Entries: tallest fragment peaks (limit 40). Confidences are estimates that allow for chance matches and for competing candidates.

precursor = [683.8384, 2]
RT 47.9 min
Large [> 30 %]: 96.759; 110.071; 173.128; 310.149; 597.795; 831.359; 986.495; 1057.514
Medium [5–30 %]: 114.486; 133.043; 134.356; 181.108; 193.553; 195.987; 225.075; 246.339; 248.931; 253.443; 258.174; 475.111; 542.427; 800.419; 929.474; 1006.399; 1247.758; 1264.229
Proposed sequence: TAHAGEAGPAESIR
Certainty: 90%
Monoisotopic mass: 1365.6637 Da
Mass error: -1.1 ppm
Share of listed intensity explained: 52%
Bonds covered: 5 of 13
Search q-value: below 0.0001
Protein match: adenosine deaminase (TRIADDRAFT_61079, B3S9Z4)
Location: 207-220
Precursor neutral mass: 1365.662 Da
Residues whose order the peaks leave open: T1-A2, A7-R14
Interpreted peaks: 110.071 (imm. H) | 310.149 (b3) | 597.795 (y12++) | 800.419 (y8) | 929.474 (y9) | 986.495 (y10) | 1057.514 (y11)

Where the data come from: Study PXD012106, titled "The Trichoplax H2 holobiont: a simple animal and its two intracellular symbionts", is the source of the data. Organism: Trichoplax sp. H2. The sample: material: whole animals. Digestion protease: trypsin. Fragment spectra were generated by HCD and measured on Q Exactive.